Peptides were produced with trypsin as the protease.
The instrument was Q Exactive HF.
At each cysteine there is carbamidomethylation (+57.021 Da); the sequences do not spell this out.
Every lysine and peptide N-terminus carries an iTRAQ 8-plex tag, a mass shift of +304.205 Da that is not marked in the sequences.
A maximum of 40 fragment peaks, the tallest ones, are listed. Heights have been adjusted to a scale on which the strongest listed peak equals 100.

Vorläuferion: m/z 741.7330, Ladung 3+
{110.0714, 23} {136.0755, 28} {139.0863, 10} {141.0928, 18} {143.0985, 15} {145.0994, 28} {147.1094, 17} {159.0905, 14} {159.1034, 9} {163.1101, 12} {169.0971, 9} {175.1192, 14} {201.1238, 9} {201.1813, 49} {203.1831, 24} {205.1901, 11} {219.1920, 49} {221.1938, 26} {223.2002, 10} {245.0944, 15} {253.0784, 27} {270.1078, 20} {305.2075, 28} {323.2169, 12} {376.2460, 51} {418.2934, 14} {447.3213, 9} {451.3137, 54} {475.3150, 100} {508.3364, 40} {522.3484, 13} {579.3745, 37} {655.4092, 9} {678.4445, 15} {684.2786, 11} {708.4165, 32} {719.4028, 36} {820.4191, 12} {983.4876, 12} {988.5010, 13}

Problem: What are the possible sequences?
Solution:
1) AVPM[Oxidation]PDGLADDIEAGK, very high, 99%

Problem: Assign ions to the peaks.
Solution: 451.31 -> y1, 508.34 -> y2, 579.37 -> y3, 708.42 -> y4, 376.25 -> b1, 475.32 -> b2, 719.40 -> b4, 988.50 -> b7, 447.32 -> a2, 270.11 -> internal PDG

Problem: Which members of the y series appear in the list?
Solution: y1, y2, y3 and y4.

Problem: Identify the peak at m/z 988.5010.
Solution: What appears at m/z 988.5010 is b7, namely the first 7 residues (AVPMPDG), charge 1+.

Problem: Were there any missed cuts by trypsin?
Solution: No, none.

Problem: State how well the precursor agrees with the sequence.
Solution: The calculated m/z equals 741.7311; accordingly, the error equals +2.6 ppm.